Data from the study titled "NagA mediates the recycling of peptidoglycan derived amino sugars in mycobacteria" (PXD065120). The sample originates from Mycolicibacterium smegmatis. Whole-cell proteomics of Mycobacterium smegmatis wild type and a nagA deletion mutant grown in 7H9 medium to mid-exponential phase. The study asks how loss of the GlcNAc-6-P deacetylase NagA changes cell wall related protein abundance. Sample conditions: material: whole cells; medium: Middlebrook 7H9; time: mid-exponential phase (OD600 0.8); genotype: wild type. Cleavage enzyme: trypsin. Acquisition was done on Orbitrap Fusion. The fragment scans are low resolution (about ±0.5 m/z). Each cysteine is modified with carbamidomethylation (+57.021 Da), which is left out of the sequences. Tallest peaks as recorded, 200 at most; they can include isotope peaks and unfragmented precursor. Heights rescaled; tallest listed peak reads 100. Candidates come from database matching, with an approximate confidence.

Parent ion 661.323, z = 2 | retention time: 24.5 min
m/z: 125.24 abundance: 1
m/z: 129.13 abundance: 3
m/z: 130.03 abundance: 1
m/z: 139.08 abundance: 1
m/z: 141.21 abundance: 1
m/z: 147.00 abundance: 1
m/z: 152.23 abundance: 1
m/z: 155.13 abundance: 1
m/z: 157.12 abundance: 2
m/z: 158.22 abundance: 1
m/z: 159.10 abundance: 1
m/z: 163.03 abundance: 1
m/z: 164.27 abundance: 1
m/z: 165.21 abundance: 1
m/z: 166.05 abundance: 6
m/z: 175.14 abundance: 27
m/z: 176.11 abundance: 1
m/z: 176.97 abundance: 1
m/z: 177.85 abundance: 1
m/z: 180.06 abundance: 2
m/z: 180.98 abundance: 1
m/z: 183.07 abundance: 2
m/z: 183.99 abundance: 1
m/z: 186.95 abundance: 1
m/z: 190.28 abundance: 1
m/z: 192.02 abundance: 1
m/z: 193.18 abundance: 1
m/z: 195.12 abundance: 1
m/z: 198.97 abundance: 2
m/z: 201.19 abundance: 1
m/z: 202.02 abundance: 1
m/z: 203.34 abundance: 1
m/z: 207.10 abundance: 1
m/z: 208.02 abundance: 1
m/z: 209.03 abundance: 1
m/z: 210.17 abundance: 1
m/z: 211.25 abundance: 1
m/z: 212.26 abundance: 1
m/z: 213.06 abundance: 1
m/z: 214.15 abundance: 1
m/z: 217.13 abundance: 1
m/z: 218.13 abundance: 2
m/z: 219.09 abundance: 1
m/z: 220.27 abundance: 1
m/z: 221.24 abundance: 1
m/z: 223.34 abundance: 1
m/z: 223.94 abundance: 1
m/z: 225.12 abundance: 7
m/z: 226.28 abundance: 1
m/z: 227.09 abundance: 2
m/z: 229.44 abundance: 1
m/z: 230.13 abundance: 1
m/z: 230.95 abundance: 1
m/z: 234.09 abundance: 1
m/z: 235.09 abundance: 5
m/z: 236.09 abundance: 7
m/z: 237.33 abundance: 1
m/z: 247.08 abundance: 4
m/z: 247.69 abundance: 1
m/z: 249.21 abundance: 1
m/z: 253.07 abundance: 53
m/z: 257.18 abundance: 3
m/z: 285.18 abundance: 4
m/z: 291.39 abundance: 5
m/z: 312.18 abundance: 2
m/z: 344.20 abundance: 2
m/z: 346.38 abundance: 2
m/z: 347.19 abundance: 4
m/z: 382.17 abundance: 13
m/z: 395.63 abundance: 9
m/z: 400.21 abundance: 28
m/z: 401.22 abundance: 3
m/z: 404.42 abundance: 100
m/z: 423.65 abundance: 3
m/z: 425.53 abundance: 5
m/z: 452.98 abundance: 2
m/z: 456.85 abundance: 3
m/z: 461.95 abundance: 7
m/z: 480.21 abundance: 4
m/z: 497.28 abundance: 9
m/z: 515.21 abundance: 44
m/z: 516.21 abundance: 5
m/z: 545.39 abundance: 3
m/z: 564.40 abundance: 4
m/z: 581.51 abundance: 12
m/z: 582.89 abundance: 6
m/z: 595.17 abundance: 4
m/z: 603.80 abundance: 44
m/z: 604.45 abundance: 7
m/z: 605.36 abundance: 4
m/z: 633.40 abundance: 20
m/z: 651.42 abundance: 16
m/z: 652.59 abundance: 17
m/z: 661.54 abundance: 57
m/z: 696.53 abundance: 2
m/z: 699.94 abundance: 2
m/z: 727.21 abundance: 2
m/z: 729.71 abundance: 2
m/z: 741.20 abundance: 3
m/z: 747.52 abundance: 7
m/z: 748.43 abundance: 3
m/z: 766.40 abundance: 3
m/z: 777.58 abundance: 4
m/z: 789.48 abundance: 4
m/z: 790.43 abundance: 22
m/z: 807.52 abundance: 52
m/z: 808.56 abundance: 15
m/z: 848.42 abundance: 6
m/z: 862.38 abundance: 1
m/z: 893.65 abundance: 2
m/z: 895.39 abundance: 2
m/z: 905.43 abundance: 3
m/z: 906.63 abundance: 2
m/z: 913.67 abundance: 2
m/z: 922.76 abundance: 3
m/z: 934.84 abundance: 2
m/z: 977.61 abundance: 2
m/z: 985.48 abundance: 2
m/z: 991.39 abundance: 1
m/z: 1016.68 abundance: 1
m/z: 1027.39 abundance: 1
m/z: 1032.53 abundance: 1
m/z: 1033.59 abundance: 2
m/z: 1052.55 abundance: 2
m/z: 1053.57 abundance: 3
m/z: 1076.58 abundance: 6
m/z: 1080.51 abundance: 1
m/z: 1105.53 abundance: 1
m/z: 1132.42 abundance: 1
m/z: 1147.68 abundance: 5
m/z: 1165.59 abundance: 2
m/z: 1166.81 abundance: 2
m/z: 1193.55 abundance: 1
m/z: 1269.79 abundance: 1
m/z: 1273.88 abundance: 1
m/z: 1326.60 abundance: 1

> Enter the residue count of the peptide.
A total of 10 residues.

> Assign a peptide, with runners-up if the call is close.
DHFDPEHLRR
How sure: near certain, 99%

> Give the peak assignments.
175.14 is y1+, 581.51 is y4+, 807.52 is y6+, 404.42 is y6++, 461.95 is y7++, 603.80 is y9++, 253.07 is b2+, 400.21 is b3+, 515.21 is b4+, 741.20 is b6+, 1147.68 is b9+, 157.12 is y1-H2O+, 564.40 is y4-NH3+, 789.48 is y6-H2O+, 790.43 is y6-NH3+, 905.43 is y7-NH3+, 1052.55 is y8-NH3+, 235.09 is b2-H2O+, 382.17 is b3-H2O+, 497.28 is b4-H2O+, 225.12 is a2+, 652.59 is prec-H2O++, 401.22 is b3+ iso1, 516.21 is b4+ iso1, 808.56 is y6+ iso1